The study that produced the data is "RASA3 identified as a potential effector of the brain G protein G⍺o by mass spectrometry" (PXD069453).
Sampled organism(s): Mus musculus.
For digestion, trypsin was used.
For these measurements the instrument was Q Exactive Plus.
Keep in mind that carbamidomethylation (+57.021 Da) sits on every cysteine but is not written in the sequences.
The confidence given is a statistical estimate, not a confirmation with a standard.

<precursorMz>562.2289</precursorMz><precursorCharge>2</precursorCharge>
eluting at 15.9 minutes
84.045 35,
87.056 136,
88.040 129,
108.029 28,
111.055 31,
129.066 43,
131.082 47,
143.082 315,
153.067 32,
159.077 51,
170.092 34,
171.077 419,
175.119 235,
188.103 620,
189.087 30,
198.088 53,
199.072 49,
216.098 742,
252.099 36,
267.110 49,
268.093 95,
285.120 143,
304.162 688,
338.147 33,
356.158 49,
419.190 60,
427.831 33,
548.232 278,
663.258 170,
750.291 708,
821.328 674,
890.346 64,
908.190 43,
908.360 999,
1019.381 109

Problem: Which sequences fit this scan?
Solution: NTSASDEDER
Reliability: 99%
Also possible: none

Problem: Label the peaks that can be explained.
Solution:
908.36,y8
216.10,b2
750.29,y6
304.16,y2
821.33,y7
188.10,a2
171.08,int(TS-H2O)
548.23,y4
175.12,y1
663.26,y5
285.12,b3-H2O
87.06,a1
88.04,imm(D)
890.35,y8-H2O
419.19,y3
198.09,b2-H2O
159.08,int(SA)
356.16,b4-H2O
199.07,b2-NH3
131.08,int(SA-CO)
84.05,imm(E-H2O)
189.09,int(TS)

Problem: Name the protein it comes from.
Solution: Isoform 2 of Leucine-rich repeat flightless-interacting protein 1 (Lrrfip1, Q3UZ39-2), residues 86 to 95 (shared; other genes: 4).